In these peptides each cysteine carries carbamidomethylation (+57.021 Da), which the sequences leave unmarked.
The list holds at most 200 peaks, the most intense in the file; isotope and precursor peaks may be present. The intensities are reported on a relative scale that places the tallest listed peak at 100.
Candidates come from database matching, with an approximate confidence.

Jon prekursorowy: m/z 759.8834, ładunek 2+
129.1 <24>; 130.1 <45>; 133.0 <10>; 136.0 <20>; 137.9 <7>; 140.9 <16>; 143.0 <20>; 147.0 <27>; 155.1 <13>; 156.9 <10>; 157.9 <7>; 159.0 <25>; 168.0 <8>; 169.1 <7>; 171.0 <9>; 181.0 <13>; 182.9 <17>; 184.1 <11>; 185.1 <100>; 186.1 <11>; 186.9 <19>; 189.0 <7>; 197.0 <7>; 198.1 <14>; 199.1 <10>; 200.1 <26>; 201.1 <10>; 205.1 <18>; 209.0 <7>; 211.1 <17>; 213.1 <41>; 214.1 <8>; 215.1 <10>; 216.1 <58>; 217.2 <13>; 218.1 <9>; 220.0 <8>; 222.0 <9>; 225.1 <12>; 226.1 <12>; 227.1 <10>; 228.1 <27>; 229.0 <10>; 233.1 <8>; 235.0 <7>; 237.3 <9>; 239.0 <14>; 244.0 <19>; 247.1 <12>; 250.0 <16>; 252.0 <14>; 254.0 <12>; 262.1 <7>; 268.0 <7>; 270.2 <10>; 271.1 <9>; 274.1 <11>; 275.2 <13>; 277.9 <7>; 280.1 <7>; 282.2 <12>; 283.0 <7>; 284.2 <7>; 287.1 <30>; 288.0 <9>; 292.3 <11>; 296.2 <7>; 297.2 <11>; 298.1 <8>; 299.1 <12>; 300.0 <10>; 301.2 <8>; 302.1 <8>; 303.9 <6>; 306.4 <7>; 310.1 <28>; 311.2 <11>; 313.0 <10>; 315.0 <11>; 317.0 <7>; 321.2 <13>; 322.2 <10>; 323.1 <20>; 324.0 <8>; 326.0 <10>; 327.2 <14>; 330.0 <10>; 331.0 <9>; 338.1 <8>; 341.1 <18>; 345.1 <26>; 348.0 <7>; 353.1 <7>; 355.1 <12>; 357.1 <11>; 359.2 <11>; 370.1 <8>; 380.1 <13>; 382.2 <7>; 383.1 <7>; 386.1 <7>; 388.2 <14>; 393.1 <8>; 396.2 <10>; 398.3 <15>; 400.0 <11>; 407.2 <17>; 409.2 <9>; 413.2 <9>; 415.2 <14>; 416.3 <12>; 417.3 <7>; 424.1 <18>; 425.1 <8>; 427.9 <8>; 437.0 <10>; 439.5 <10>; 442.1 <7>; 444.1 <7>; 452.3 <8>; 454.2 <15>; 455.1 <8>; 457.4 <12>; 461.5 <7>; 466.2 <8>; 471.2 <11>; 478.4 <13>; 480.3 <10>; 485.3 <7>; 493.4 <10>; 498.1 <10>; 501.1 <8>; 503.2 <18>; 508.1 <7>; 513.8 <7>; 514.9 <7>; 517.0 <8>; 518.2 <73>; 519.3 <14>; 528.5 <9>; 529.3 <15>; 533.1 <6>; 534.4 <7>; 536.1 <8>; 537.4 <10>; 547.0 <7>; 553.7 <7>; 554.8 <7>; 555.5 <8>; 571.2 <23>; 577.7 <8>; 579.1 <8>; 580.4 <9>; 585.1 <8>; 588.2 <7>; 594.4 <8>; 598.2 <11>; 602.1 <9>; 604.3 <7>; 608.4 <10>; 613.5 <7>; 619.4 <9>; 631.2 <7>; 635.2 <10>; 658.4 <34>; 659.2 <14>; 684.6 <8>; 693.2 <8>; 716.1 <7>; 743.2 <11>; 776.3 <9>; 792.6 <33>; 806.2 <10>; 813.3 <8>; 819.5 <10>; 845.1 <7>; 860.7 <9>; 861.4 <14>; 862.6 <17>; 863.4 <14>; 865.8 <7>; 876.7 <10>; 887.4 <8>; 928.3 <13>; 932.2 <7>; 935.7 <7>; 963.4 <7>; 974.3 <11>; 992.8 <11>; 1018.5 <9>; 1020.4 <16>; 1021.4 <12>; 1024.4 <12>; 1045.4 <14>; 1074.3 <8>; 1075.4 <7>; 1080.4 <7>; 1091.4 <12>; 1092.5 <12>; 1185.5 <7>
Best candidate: LVSQAGTGFSFNYK
How sure: very strong, 99%
Alternatives: n/a
Theoretical neutral mass: 1517.7514 Da; Bond coverage: 9 of 13; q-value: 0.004; Source protein: Large ribosomal subunit protein bL33m (Mrpl33, A6HA41); Species: Rattus norvegicus
Peak annotations: [(147.0, "y1"), (310.1, "y2"), (424.1, "y3"), (571.2, "y4"), (658.4, "y5"), (963.4, "y8"), (1020.4, "y9"), (1091.4, "y10"), (213.1, "b2"), (861.4, "b9"), (282.2, "b3-H2O"), (185.1, "a2"), (471.2, "a5"), (136.0, "imm Y"), (1021.4, "y9 isotope")]

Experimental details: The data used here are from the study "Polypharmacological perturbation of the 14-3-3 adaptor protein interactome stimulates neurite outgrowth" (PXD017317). Sample species: Rattus norvegicus. Digestion was done with trypsin. Acquired on Orbitrap Fusion. Fragment m/z values are accurate only to about 0.5.